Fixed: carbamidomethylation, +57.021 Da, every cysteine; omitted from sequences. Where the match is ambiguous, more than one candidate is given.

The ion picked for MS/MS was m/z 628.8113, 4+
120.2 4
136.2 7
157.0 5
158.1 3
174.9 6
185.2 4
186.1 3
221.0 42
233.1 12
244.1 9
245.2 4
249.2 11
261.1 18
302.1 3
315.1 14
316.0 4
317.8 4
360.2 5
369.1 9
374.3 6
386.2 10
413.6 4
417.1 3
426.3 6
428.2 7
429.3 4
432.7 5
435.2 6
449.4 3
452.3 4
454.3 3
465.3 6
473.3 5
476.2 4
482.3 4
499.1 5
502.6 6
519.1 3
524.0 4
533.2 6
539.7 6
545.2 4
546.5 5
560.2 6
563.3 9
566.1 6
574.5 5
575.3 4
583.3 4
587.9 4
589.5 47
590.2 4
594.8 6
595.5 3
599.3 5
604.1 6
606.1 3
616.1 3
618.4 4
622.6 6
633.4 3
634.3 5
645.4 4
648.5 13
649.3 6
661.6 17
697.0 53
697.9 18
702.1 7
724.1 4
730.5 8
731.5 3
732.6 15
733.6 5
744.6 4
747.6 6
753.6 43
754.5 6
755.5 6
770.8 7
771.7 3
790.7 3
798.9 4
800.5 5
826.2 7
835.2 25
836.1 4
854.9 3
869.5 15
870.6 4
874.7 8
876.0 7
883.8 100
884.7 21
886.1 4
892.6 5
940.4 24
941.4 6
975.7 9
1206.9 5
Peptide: TFANEALPYIADEHAHSATLANR - 0.99
Chemical formula: C110H166N32O36
Calculated mass: 2511.2142 Da
Bond coverage: 12 of 22
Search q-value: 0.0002
Measured neutral mass: 2511.216 Da
Residues the ladder does not order: T1-F2, A3-E5, D12-A15, A18-T19, L20-R23
Annotation:
* 120.2 = imm(F)
* 136.2 = imm(Y)
* 221.0 = a2
* 249.2 = b2
* 473.3 = y4
* 563.3 = b5
* 589.5 = y16+++
* 634.3 = b6
* 645.4 = y6
* 661.6 = y12++
* 697.0 = y13++
* 730.5 = b7-NH3
* 731.5 = b7-NH3 M+1
* 732.6 = y7
* 733.6 = y7 M+1
* 747.6 = b7
* 753.6 = y14++
* 835.2 = y15++
* 869.5 = y8
* 870.6 = y8 M+1
* 874.7 = y16-H2O++
* 883.8 = y16++
* 940.4 = y17++ or y9
* 975.7 = y18++

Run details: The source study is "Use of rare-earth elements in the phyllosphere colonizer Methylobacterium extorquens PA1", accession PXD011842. Derived from Methylorubrum extorquens PA1. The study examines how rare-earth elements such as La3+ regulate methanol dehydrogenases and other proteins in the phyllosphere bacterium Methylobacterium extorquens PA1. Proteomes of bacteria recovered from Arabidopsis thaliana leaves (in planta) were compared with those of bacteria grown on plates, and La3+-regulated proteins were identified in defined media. Recorded for this sample: strain: PA1; material: bacterial cells. Digestion of the proteins employed trypsin. Run on Orbitrap Fusion, fragmented with HCD. Fragments were measured at unit resolution, so match them within 0.5 m/z.